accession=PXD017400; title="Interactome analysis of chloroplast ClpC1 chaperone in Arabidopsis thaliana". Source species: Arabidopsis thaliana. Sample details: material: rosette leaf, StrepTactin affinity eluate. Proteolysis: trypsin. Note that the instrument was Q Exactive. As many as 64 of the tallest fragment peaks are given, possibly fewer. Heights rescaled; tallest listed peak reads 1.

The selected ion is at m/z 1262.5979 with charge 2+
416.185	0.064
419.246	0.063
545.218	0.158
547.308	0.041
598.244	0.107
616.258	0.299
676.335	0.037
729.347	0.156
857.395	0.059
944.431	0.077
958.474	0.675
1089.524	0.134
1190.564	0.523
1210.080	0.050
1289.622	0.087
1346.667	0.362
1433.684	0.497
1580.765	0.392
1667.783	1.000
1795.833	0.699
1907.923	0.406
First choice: (+57.02)-SAAEEALQSFSGVTMPNAEQPFR
Match confidence: 0.30
Alternative assignments: SAAE(+57.02)EALQSFSGVTMPNAEQPFR, probability 0.25; SAAEE(+57.02)ALQSFSGVTMPNAEQPFR, probability 0.15
The peaks do not settle the modification site.
Measured neutral mass: 2523.181 Da
Explained peaks (first sequence): 416.185 = b4, 419.246 = y3, 545.218 = b5, 547.308 = y4, 598.244 = b6-H2O, 616.258 = b6, 676.335 = y5, 729.347 = b7, 857.395 = b8, 944.431 = b9, 958.474 = y8, 1089.524 = y9, 1190.564 = y10, 1289.622 = y11, 1346.667 = y12, 1433.684 = y13, 1580.765 = y14, 1667.783 = y15, 1795.833 = y16